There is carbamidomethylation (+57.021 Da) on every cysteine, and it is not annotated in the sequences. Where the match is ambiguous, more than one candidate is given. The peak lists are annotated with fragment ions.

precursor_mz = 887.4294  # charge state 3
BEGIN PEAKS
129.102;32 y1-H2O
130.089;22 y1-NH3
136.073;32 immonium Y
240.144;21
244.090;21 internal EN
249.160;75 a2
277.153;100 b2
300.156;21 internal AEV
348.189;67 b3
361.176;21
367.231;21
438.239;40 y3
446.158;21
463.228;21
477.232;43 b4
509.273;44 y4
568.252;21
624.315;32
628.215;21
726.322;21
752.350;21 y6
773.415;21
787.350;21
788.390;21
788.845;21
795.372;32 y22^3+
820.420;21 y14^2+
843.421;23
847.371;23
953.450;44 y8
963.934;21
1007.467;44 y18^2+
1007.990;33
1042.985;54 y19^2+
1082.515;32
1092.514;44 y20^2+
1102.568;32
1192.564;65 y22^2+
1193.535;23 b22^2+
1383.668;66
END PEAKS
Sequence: YLAEVASGDDKKSTIENSQDAYQK
Conf.: fairly confident
Molecular formula: C113H178N30O44 | Precursor error: +1.9 ppm | Share of listed intensity explained: 62% | Backbone bonds with an ion: 11 of 23 | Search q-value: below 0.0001 | Neutral mass: 2659.266 Da | Stretches of unproven order: Y1-L2, S7-D10, K11-E16, N17-S18, Q19-D20, Q23-K24

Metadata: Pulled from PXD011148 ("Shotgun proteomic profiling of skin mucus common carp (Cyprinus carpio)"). This sample is of Cyprinus carpio origin. The sample: material: skin mucus; treatment: Ichthyophthirius multifiliis exposure by cohabitation; time: 1 day post-exposure; group: exposed 1 day. Proteolytic enzyme: trypsin. The instrument in this experiment was TripleTOF 5600.